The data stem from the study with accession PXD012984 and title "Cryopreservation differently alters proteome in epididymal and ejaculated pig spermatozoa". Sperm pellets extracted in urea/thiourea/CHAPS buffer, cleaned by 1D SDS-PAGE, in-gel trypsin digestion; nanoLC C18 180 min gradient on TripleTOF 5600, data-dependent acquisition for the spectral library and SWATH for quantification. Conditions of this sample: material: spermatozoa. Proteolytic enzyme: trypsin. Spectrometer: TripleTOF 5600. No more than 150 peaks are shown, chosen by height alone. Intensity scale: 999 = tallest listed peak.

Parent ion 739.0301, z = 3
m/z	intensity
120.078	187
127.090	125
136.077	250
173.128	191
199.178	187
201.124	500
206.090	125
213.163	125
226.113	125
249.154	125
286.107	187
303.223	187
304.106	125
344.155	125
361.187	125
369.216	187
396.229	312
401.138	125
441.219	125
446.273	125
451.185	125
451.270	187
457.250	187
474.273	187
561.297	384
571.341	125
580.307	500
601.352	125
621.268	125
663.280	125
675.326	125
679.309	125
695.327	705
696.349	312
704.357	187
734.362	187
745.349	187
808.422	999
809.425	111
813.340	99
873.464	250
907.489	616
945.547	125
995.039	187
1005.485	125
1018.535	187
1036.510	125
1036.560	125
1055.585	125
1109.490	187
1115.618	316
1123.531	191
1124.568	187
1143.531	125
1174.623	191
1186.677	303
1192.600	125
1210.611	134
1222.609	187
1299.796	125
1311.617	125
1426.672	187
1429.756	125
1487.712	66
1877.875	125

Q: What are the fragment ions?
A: [(808.422, "y6"), (695.327, "y5"), (907.489, "y7"), (201.124, "b2"), (580.307, "y4"), (561.297, "b6"), (396.229, "b5-H2O"), (136.077, "immonium Y"), (173.128, "a2"), (120.078, "immonium F"), (451.270, "y3"), (1018.535, "y8-H2O"), (1426.672, "y12"), (1210.611, "y10"), (361.187, "int. AAAF"), (1005.485, "b10"), (1036.510, "y8"), (1192.600, "y10-H2O"), (1311.617, "y11"), (1877.875, "b18"), (809.425, "y6 iso1")]

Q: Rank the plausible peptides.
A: TVAAAFIDDTSSEVLDELYR [99%]

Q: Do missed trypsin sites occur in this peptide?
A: Count: 0.

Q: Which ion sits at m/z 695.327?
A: Assignment for m/z 695.327: y5, i.e. the last 5 residues (DELYR), charge 1+.

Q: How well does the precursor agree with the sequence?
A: Calc. m/z 739.0303, error -0.3 ppm.

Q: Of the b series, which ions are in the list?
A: b2, b6, b10 and b18.